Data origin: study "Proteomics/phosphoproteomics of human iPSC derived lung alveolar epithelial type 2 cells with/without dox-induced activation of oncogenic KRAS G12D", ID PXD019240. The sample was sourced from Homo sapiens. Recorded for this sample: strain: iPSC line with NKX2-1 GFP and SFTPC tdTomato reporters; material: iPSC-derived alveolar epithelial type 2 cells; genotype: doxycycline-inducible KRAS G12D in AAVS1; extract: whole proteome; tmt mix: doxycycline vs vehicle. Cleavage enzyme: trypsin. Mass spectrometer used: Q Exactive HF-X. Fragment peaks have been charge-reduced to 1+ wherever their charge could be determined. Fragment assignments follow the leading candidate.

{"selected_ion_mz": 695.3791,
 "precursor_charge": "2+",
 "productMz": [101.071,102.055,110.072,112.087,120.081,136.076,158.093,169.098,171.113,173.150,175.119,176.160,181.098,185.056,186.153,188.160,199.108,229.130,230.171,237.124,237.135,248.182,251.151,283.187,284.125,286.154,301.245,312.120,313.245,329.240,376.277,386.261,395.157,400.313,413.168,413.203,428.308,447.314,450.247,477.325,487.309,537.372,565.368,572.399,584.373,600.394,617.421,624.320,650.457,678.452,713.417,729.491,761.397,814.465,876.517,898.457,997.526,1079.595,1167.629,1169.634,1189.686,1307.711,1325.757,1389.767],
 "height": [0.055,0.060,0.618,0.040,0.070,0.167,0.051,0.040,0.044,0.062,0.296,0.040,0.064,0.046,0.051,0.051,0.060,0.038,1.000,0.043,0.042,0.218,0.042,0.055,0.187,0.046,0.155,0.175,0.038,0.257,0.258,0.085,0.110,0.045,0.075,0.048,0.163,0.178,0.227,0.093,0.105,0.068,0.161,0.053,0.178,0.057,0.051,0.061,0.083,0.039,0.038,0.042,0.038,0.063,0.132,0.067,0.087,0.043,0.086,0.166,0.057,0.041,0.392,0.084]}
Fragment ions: Q immonium = 101.071, H immonium = 110.072, R-17 immonium = 112.087, F immonium = 120.081, y1-17 = 158.093, y1 = 175.119, whole tag = 230.171, y2-17 = 286.154, a1 = 301.245, b1 = 329.240, a2 = 400.313, y6^2 = 413.203, b2 = 428.308, y3 = 450.247, a3 = 537.372, b3 = 565.368, a4 = 650.457, b4 = 678.452, y6-64 = 761.397, b6-64 = 876.517, y7-64 = 898.457, y8-64 = 997.526
Sequence: [TMT6plex]-VVHIM[Oxidation]DFQR
P(correct): 0.99
Molecular formula: C59[13C]4H101N16[15N]O16S
Monoisotopic mass: 1388.7437 Da
Error: -0.1 ppm
Backbone bonds with an ion: 6 of 8
From protein: Matrin-3 (MATR3, P43243)
Location: 399-407
Organism: Homo sapiens
Observed mass: 1388.744 Da
Stretches of unproven order: M5-D6, F7-Q8